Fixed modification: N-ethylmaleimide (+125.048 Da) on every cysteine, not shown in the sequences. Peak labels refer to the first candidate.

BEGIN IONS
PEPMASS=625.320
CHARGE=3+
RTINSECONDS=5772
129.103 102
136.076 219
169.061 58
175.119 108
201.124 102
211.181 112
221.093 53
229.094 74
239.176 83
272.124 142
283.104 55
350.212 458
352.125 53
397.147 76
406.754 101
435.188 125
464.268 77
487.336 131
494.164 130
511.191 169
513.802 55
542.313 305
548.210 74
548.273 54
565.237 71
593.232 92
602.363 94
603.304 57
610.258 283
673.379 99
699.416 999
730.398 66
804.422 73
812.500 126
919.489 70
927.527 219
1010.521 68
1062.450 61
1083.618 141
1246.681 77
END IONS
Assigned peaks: 175.119 -> y1 +R | 487.336 -> y4 +ALK | 602.363 -> y5 +D | 699.416 -> y6 +P | 350.212 -> y6^2 | 812.500 -> y7 +I | 406.754 -> y7^2 | 927.527 -> y8 +D | 464.268 -> y8^2 | 513.802 -> y9^2 +V | 1083.618 -> y10 +G | 542.313 -> y10^2 | 1246.681 -> y11 +Y | 673.379 -> y12^2 +V | 730.398 -> y13^2 +N | 1062.450 -> b11 | 169.061 -> b2-18 | 283.104 -> b4-18 | 397.147 -> b5-18 | 511.191 -> b6-18 | 610.258 -> b7-18 | 221.093 -> int(YG) | 229.094 -> int(NN) | 272.124 -> int(GVD) | 435.188 -> int(YGVD) | 136.076 -> Imm-Y
Possible peptides:
- EGGGNNVYGVDIPDALKR (secure)
Modified residues: none
Formula: C80H128N24O28
Calculated mass: 1872.9330 Da
Explained intensity: 79%
Backbone bonds with an ion: 11 of 17
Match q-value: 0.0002
Measured neutral mass: 1872.938 Da
Order not fixed by the main ion series: E1-N5, A15-K17

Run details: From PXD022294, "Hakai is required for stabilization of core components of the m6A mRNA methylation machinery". Taxonomy: Drosophila melanogaster. Sample details: strain: S2R+; material: cells; silac mix: Hakai knockdown (heavy) vs lacZ control knockdown (light), forward. Digestion protease: trypsin. For these measurements the instrument was Q Exactive Plus and fragmentation was done by HCD.